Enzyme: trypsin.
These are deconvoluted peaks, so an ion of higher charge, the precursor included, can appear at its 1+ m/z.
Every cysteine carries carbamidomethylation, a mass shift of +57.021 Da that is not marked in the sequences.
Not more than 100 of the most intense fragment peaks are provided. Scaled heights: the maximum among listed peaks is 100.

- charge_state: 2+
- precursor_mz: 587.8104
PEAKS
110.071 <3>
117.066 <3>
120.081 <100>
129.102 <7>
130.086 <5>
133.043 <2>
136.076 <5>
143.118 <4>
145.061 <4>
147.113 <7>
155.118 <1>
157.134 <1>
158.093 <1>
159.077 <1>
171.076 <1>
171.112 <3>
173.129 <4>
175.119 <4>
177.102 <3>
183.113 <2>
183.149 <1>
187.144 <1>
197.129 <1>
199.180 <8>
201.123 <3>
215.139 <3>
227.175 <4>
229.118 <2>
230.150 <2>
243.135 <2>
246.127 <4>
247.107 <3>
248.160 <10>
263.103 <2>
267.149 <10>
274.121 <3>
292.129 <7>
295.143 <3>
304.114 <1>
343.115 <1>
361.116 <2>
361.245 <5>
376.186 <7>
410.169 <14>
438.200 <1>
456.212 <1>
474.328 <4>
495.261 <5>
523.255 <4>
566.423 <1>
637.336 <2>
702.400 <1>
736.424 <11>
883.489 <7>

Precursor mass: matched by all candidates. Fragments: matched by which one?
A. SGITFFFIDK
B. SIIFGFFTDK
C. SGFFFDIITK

The answer is SGFFFDIITK, option C.

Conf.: secure, 99%
Annotated peaks:
147.11 → y1
248.16 → y2
361.25 → y3
474.33 → y4
736.42 → y6
883.49 → y7
145.06 → b2
292.13 → b3
129.10 → y1-H2O
130.09 → y1-NH3
230.15 → y2-H2O
274.12 → b3-H2O
117.07 → a2
187.14 → int IT-CO
197.13 → int IT-H2O
199.18 → int II-CO
201.12 → int DI-CO
215.14 → int IT
227.18 → int II
229.12 → int DI
263.10 → int FD
267.15 → int FF-CO
295.14 → int FF
376.19 → int FDI
410.17 → int FFD
523.26 → int FFDI
120.08 → Imm-F